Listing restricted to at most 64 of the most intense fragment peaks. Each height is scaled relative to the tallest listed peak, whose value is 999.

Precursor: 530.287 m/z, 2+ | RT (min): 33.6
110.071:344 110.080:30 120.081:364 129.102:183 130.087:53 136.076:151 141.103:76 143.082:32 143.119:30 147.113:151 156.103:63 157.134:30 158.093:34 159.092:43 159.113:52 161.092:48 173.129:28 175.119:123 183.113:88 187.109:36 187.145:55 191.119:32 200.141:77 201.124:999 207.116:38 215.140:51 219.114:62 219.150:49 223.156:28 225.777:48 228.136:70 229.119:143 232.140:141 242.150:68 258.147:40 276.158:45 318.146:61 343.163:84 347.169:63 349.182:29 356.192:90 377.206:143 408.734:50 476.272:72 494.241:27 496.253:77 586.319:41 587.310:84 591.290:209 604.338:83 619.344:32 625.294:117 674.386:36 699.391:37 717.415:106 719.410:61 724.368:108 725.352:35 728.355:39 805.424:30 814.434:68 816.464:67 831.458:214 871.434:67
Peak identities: y1 (147.11) | y2 (276.16) | y3 (377.21) | y4 (476.27) | y5 (604.34) | y6 (717.42) | y7 (831.46) | b2 (229.12) | b3 (343.16) | y1-H2O (129.10) | y1-NH3 (130.09) | y2-H2O (258.15) | y5-H2O (586.32) | y5-NH3 (587.31) | y7-NH3 (814.43) | a2 (201.12) | int(NLQ) (356.19)
Peptide: DINLQVTEK [confident]
PTMs: none
Bonds covered: 7 of 8
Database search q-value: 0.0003
Measured neutral mass: 1058.559 Da

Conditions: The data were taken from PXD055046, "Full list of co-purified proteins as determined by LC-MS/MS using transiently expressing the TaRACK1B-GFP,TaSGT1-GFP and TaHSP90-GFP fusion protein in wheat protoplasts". Organism: Triticum aestivum. Conditions of this sample: material: protoplasts; genotype: transient expression of TaSGT1-GFP; treatment: bait TaSGT1-GFP; time: 16 h after transfection; extract: immunoprecipitation eluate. Digestion protease: trypsin. The technique used to fragment the peptides was HCD.